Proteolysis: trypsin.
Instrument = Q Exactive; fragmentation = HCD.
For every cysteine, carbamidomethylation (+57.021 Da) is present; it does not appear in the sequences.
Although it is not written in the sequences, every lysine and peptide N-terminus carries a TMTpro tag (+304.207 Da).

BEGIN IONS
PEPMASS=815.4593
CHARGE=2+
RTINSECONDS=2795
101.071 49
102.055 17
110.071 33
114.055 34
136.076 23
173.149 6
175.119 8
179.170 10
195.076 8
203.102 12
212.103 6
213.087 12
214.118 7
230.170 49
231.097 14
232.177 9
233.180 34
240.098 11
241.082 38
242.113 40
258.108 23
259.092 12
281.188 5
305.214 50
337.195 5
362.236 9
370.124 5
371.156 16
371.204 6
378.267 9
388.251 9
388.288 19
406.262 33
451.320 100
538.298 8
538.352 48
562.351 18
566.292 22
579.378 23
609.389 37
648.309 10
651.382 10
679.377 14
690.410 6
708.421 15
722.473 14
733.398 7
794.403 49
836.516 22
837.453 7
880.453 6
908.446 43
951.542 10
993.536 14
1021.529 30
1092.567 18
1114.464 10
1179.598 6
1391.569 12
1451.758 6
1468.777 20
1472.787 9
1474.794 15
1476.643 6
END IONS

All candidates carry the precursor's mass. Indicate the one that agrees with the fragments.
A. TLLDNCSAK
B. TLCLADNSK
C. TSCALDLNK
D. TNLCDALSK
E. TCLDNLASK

Option E, TCLDNLASK. Matched ions (b and y): 5 for A, 7 for B, 4 for C, 7 for D and 14 for E.

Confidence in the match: 99%
Annotation: 305.214 -> whole tag | 378.267 -> a1 | 406.262 -> b1 | 451.320 -> y1 | 538.298 -> a2 | 538.352 -> y2 | 566.292 -> b2 | 609.389 -> y3 | 651.382 -> a3 | 679.377 -> b3 | 722.473 -> y4 | 794.403 -> b4 | 836.516 -> y5 | 880.453 -> a5 | 908.446 -> b5 | 951.542 -> y6 | 993.536 -> a6 | 1021.529 -> b6 | 1092.567 -> b7 | 1179.598 -> b8